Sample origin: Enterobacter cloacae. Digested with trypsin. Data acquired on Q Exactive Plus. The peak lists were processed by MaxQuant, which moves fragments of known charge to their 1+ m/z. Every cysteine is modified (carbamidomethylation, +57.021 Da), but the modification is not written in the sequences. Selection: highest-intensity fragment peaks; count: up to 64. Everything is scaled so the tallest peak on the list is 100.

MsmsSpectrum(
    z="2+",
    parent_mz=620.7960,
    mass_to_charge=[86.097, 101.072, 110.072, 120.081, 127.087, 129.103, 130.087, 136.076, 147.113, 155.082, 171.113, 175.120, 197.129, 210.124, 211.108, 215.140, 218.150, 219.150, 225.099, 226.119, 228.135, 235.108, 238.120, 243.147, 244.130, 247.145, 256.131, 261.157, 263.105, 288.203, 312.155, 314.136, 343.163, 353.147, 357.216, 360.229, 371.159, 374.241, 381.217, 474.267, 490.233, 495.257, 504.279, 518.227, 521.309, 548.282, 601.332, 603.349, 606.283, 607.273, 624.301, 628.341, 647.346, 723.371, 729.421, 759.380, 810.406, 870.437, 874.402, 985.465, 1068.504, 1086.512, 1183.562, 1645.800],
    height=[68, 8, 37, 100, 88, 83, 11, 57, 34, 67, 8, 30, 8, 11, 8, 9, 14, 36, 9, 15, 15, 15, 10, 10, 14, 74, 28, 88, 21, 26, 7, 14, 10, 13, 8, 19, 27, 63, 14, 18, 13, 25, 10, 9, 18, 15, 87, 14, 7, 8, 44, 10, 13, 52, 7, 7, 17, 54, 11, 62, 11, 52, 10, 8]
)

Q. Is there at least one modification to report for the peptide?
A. Nope.

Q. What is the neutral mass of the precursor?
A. In daltons, 1239.577, from (m/z − 1.00728) × 2.

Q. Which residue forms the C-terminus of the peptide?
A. Lysine, written K.

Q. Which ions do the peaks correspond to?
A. 147.11 y1, 218.15 y2, 381.22 y3, 495.26 y4, 624.30 y5, 723.37 y6, 870.44 y7, 985.47 y8, 1086.51 y9, 1183.56 y10, 155.08 b2, 256.13 b3, 371.16 b4, 518.23 b5, 129.10 y1-H2O, 130.09 y1-NH3, 607.27 y5-NH3, 1068.50 y9-H2O, 238.12 b3-H2O, 353.15 b4-H2O, 127.09 a2, 228.14 a3, 343.16 a4, 490.23 a5, 219.15 FV-CO internal, 235.11 YA internal, 247.15 FV internal, 263.11 DF internal, 314.14 PTD internal, 120.08 immonium F, 136.08 immonium Y

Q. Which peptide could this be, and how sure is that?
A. GPTDFVENYAK [near certain, 99%]

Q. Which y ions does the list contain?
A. y1, y2, y3, y4, y5, y6, y7, y8, y9 and y10.

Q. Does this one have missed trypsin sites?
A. None.

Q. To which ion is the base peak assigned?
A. m/z 120.081 is labelled immonium F, which refers to the immonium ion of phenylalanine.

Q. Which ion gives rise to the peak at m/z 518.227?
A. The signal at m/z 518.227 is annotated b5: the first 5 residues (GPTDF), charge 1+.